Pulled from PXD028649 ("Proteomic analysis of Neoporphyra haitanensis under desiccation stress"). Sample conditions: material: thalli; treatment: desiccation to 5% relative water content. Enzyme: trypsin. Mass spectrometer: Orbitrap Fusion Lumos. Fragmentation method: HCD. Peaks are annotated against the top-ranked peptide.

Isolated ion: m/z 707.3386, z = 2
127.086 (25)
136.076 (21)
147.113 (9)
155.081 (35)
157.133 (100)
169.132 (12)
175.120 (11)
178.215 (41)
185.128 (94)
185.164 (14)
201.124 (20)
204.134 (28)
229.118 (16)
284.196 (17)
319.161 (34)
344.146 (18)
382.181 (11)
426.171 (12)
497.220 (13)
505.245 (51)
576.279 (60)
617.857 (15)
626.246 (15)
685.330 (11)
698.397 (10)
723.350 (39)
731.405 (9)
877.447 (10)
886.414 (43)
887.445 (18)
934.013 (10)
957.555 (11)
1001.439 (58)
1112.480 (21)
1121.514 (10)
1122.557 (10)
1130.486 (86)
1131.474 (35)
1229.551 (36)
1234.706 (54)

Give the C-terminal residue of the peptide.
Lysine, written K.

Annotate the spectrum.
147.113 -> y1, 204.134 -> y2, 319.161 -> y3, 505.245 -> y4, 576.279 -> y5, 723.350 -> y6, 886.414 -> y7, 1001.439 -> y8, 1130.486 -> y9, 1229.551 -> y10, 185.128 -> b2, 284.196 -> b3, 1112.480 -> y9-H2O, 157.133 -> a2, 201.124 -> internal-VE-CO, 229.118 -> internal-VE, 344.146 -> internal-VED, 136.076 -> Imm-Y

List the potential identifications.
ALVEDYFAWDGK
Confidence: almost certain, 99%
Runners-up: none